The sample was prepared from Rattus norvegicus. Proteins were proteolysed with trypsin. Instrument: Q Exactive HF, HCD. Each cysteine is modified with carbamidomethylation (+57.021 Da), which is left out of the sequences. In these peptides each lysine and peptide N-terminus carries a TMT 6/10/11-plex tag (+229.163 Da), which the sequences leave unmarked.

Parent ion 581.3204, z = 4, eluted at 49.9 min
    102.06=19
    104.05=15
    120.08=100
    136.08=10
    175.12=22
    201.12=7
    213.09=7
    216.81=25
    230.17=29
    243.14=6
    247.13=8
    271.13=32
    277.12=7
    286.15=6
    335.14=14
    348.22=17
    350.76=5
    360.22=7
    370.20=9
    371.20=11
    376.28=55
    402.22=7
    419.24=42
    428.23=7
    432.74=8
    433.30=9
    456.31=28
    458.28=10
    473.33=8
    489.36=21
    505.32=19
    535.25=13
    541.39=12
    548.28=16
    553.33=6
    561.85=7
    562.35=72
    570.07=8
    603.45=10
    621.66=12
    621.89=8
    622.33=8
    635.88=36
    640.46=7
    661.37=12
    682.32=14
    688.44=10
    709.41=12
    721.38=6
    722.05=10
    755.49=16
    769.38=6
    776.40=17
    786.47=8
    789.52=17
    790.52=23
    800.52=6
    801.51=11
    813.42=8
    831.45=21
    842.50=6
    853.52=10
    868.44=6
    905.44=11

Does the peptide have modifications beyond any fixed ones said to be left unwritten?
Nope.

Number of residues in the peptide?
It contains 15 residues.

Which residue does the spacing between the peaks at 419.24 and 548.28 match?
The spacing of 129.04 matches glutamate (E), whose residue mass is 129.04.

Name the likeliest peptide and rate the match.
{"KIPNPDFFEDLEPFR": 0.99}

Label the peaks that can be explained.
120.08 (imm(F)), 562.35 (b6++), 419.24 (y3+), 635.88 (b7++), 230.17 (cleaved tag), 456.31 (b4++), 175.12 (y1+), 831.45 (b10++), 102.06 (imm(E)), 776.40 (y6+), 548.28 (y4+), 661.37 (y5+), 709.41 (b8++), 905.44 (y7+), 213.09 (int PD), 277.12 (int FE), 402.22 (y3-NH3+), 243.14 (int LE), 553.33 (b6-H2O++), 350.76 (b2++)